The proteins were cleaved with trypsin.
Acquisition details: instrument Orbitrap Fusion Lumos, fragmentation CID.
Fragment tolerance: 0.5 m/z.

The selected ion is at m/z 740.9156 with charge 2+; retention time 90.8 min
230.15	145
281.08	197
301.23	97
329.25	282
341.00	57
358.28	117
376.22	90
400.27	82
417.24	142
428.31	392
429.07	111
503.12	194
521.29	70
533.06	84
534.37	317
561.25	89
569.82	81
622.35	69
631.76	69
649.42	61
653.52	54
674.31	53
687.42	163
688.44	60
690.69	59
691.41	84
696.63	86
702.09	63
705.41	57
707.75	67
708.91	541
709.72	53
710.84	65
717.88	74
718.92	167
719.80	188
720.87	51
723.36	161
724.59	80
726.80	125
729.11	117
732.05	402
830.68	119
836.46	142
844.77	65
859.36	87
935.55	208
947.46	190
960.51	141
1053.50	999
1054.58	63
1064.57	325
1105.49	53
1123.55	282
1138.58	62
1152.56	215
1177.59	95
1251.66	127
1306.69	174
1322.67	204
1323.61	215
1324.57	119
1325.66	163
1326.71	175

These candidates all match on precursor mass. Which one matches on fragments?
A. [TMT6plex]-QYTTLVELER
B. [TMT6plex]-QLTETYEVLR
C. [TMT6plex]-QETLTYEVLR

[TMT6plex]-QYTTLVELER, candidate A. Matched b and y ions: 13 for A, 3 for B and 3 for C.

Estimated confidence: very strong, 99%
Explained peaks: 358.28 [b1], 400.27 [y3-NH3], 417.24 [y3], 521.29 [b2], 622.35 [b3], 705.41 [b4-H2O], 723.36 [b4], 732.05 [p-H2O++], 836.46 [b5], 859.36 [y7], 935.55 [b6], 960.51 [y8], 1064.57 [b7], 1105.49 [y9-H2O], 1123.55 [y9], 1177.59 [b8], 1306.69 [b9]